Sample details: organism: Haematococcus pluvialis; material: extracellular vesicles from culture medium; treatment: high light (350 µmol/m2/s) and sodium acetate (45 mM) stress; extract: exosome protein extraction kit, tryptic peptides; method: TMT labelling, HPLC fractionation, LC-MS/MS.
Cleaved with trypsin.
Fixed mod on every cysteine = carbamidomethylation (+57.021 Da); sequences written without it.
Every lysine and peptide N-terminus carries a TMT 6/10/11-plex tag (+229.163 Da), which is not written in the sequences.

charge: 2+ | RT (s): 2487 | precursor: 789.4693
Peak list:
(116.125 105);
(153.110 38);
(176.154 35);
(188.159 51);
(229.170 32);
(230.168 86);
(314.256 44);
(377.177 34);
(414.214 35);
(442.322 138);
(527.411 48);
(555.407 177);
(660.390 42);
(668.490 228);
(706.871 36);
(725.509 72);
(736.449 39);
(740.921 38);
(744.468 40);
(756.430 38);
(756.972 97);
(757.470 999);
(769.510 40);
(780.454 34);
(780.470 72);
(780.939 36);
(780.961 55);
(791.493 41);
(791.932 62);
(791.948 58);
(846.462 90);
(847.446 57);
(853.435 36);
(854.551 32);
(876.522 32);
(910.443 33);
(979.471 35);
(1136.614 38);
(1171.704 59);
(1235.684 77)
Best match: LVLLGEM[+15.9949]GSGK
Certainty: confident
PTMs: oxidation on M7
Molecular formula: C64[13C]8H126N14[15N]2O20S
Theoretical neutral mass: 1576.9264 Da
Mass error: -1.5 ppm
Intensity explained: 64%
Backbone bonds with an ion: 6 of 10
Residues whose order the peaks leave open: M7-K11
Peak identities:
853.44: y6
910.44: y7
1136.61: y9
1235.68: y10
442.32: b2
555.41: b3
668.49: b4
725.51: b5
854.55: b6
660.39: y5-CH4SO
527.41: a3
757.47: parent-CH4SO 2+
780.47: parent-H2O 2+
780.96: parent-NH3 2+
230.17: intact tag